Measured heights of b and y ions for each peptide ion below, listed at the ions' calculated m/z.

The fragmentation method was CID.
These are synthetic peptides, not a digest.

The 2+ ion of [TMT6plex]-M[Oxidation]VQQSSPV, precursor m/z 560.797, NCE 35
215.14 49 y2
302.17 5 y3
389.20 2 y4
476.27 2 b2
517.26 3 y5
604.33 3 b3
645.32 1 y6
732.39 5 b4
819.42 7 b5
906.46 100 b6

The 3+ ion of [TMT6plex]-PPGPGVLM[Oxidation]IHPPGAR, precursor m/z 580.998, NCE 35
249.15 5 y5++
317.67 10 y6++
374.22 2 y7++
400.23 8 y4
424.28 10 b2
447.73 5 y8++
481.30 5 b3
497.28 100 y5
504.28 6 y9++
553.81 6 y10++
622.85 32 b10++
634.34 29 y6
635.37 21 b5
671.38 2 b11++
707.88 5 y14++
734.44 25 b6
747.43 11 y7
748.42 6 b13++
783.94 3 b14++
847.52 13 b7
894.46 5 y8
994.56 11 b8
1107.64 13 b9

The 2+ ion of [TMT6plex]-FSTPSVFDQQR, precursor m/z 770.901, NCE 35
303.18 12 y2
347.17 2 y5++
377.24 28 b1
396.70 3 y6++
431.24 48 y3
440.22 1 y7++
464.27 19 b2
488.75 9 y8++
539.27 4 y9++
546.26 6 y4
565.32 45 b3
662.37 10 b4
693.33 15 y5
749.40 100 b5
792.40 15 y6
848.47 24 b6
879.43 4 y7
976.48 41 y8
995.54 18 b7
1077.53 20 y9
1110.57 76 b8
1164.56 22 y10
1238.63 9 b9
1366.68 8 b10

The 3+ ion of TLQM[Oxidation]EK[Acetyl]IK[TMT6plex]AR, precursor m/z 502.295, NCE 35
175.12 4 y1
215.14 11 b2
246.16 3 y2
302.21 7 y3++
343.20 2 b3
358.75 11 y4++
443.81 8 y5++
451.74 1 b7++
490.23 12 b4
508.33 8 y6++
581.84 31 y7++
619.28 1 b5
630.37 4 b8++
645.87 100 y8++
665.88 9 b9++
702.42 3 y9++
789.38 1 b6